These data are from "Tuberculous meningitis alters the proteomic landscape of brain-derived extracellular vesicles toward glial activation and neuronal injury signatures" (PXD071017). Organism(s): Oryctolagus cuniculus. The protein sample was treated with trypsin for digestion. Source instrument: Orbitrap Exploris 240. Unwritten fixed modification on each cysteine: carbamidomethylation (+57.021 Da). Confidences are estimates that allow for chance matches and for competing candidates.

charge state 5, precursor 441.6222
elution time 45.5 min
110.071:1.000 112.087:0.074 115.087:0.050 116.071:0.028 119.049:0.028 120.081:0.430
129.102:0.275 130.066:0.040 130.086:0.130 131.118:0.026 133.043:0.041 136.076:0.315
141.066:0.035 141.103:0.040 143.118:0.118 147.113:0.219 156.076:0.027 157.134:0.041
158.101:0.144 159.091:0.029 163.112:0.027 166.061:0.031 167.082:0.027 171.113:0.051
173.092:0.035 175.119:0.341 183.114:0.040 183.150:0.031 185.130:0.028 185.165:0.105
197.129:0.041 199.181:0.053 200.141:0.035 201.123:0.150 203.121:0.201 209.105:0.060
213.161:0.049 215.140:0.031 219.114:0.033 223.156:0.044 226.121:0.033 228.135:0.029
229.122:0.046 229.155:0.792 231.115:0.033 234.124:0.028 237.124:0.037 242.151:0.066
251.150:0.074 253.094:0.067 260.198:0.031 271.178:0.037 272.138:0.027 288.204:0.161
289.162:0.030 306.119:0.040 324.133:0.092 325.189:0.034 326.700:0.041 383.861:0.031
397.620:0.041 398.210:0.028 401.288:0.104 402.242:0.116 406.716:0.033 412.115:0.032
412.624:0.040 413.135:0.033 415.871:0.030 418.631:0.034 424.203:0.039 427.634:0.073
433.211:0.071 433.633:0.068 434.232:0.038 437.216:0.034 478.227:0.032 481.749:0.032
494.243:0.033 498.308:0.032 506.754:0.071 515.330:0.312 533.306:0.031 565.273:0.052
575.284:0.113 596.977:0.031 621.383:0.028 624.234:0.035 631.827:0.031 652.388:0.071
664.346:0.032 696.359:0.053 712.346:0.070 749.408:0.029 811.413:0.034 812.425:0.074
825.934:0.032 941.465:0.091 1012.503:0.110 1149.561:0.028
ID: MVADHLQFLHAECHNIIR
Match probability: 0.99
Elemental formula: C96H150N30O26S2; Theoretical neutral mass: 2203.0779 Da; Precursor error: -1.5 ppm; Backbone bonds with an ion: 12 of 17; From protein: Cullin-2 (CUL2, G1T810); Residues whose order the peaks leave open: M1-V2, A3-H5, L6-F8
Peak labels: {"y1": 175.119, "y2": 288.204, "y3": 401.288, "y4": 515.330, "y5": 652.388, "y5++": 326.700, "y6": 812.425, "y6++": 406.716, "y7": 941.465, "y8": 1012.503, "y8++": 506.754, "y9": 1149.561, "y9++": 575.284, "y9+++": 383.861, "y10++": 631.827, "y13++": 825.934, "b2": 231.115, "y2-NH3": 271.178, "y4-NH3": 498.308, "y11-H2O++": 696.359, "a2": 203.121, "internal-VA-CO": 143.118, "internal-VA": 171.113, "internal-NI-CO": 200.141, "internal-HA": 209.105, "internal-HL-CO": 223.156, "internal-NI": 228.135, "internal-LQ": 242.151, "internal-HL": 251.150, "internal-DH": 253.094, "internal-ADH": 324.133, "internal-ADHL": 437.216, "immonium H": 110.071, "immonium R-NH3": 112.087, "immonium F": 120.081, "immonium C(cam)": 133.043}